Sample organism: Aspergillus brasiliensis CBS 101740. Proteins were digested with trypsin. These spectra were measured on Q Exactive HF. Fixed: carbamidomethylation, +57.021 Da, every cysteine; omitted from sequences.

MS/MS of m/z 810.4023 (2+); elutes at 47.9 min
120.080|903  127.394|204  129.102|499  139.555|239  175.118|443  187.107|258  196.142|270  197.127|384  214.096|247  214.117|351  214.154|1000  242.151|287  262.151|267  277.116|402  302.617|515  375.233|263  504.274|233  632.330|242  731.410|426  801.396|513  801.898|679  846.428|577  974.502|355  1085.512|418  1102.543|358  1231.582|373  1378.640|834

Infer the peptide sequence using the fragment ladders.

The precursor is at m/z 810.4023, its charge is 2+, and its neutral mass is 1618.790 Da.

y ions: C-terminus first, starting mass water plus a proton (19.018):
y1 175.118: +156.100 = R
y2 262.151: +87.033 = S
y3 375.233: +113.082 = L/I
y4 504.274: +129.041 = E
y5 632.330: +128.056 = Q
y6 731.410: +99.080 = V
y7 846.428: +115.018 = D
y8 974.502: +128.074 = Q
y9 1102.543: +128.041 = Q
y10 1231.582: +129.039 = E
y11 1378.640: +147.058 = F
How far from the last y ion to MH+? 241.16 = a gap, perhaps L/I + Q

Sequence with mass gaps: {241.16}FEQQDVQELSR. Mass does not tell L from I, so L stands for either.

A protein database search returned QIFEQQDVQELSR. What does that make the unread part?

QI weighs 241.143, for the gap of 241.16.
Its calculated mass is 1618.795 Da, and the precursor gives 1618.790.

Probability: 0.99
Ions assigned: a2 = 214.154 | imm. F = 120.080 | y11 = 1378.640 | precursor-NH3²⁺ = 801.898 | y7 = 846.428 | precursor-H2O²⁺ = 801.396 | y1 = 175.118 | y6 = 731.410 | y9-NH3 = 1085.512 | internal FE = 277.116 | y10 = 1231.582 | y9 = 1102.543 | y8 = 974.502 | b2 = 242.151 | y2 = 262.151 | y3 = 375.233 | y5 = 632.330 | y4 = 504.274